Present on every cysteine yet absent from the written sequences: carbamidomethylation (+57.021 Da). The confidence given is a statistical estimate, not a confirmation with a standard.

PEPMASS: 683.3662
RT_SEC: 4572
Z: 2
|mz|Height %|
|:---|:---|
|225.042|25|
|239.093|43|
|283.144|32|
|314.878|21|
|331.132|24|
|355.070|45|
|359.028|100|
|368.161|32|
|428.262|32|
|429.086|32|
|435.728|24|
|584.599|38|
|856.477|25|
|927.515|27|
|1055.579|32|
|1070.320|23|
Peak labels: 283.144 -> a2, 368.161 -> b3, 428.262 -> y4, 856.477 -> y7, 927.515 -> y8, 1055.579 -> y10
Peptide call: YFGAAK[Lactyl]DLPGVR (confidence 0.35)
Neutral mass: 1364.718 Da

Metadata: Sample source (organism): Homo sapiens. HepG2 cell lysates were digested in solution with trypsin. Peptides were enriched with pan anti-Kla or pan anti-Kac antibody beads in NETN buffer, eluted with 0.1% TFA, and analysed label-free on a Q Exactive HF. Digestion was done with trypsin. Run on Q Exactive HF, fragmented with HCD.